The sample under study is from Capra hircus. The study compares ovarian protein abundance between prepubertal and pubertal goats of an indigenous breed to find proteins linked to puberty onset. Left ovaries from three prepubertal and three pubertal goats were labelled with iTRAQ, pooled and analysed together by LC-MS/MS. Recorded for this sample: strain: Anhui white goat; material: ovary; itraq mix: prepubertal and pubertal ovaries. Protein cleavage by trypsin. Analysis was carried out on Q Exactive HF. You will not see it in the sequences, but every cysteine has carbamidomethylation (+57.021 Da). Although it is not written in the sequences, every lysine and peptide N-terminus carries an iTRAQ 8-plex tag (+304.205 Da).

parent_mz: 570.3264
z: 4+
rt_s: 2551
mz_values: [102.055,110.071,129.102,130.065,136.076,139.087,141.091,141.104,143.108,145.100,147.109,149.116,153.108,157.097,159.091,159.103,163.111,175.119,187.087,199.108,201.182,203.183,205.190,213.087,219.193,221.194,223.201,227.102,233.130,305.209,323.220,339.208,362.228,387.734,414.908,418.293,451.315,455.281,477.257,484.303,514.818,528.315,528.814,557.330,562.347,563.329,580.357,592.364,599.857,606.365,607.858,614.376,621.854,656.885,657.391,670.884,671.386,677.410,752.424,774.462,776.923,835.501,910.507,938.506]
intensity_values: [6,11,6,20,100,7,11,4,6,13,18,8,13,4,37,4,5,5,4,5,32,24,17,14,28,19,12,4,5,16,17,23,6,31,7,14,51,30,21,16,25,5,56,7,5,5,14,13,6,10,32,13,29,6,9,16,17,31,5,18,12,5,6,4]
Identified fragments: 451.315 = y1 +K, 580.357 = y2 +E, 677.410 = y3 +P, 339.208 = y3++, 774.462 = y4 +P, 387.734 = y4++, 362.228 = b1 +G, 477.257 = b2 +D, 455.281 = b3++ +K, 528.814 = b4++ +F, 621.854 = b5++ +W, 671.386 = b6++ +V, 562.347 = y2-H2O, 563.329 = y2-NH3, 199.108 = internal-PE-CO, 227.102 = internal-PE, 102.055 = immonium E, 136.076 = immonium Y, 159.091 = immonium W, 305.209 = whole tag
Rank 1: GDKFWVYPPEK
Posterior probability: 99%
Modified residues: only the fixed ones | Calculated monoisotopic mass: 2277.2926 Da | Order not shown by the fragments: none